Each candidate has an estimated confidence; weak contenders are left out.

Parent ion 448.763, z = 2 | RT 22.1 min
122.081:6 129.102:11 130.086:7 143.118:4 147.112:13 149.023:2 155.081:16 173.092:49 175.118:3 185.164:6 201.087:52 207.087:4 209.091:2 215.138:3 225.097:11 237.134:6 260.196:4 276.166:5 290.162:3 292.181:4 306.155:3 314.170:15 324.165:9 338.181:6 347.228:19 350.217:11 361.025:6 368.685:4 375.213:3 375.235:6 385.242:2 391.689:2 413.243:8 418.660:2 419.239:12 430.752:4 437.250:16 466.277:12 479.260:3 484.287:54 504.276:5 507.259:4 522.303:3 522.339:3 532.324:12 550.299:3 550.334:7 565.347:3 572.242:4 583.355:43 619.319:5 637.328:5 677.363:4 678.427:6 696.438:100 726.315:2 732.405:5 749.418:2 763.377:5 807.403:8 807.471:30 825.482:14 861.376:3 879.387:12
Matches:
1) AELVHSIK | 99%
Cleavages seen: 7 of 7; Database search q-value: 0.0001; Source protein: Isoprenyl transferase (uppS, P60476); Protein's organism: Staphylococcus aureus; Order not fixed by the main ion series: none
Annotation:
129.102,y1-H2O
130.086,y1-NH3
147.112,y1
173.092,a2
201.087,b2
207.087,int. HS-H2O
225.097,int. HS
237.134,int. VH
260.196,y2
292.181,y5(2+)
306.155,int. VHS-H2O
314.170,b3
324.165,int. VHS
338.181,int. HSI
347.228,y3
350.217,int. LVH
385.242,a4
413.243,b4
437.250,int. LVHS
466.277,y4-H2O
479.260,int. ELVH
484.287,y4
522.303,a5
550.299,b5
565.347,y5-H2O
583.355,y5
619.319,b6-H2O
637.328,b6
678.427,y6-H2O
696.438,y6
732.405,b7-H2O
807.471,y7-H2O
825.482,y7

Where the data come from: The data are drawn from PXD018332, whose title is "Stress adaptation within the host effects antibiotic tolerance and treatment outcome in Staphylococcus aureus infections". Biological source: Staphylococcus aureus. Sample details: extract: insoluble protein fraction, trypsin digest. Proteins were subjected to digestion with trypsin. For these measurements the instrument was Q Exactive.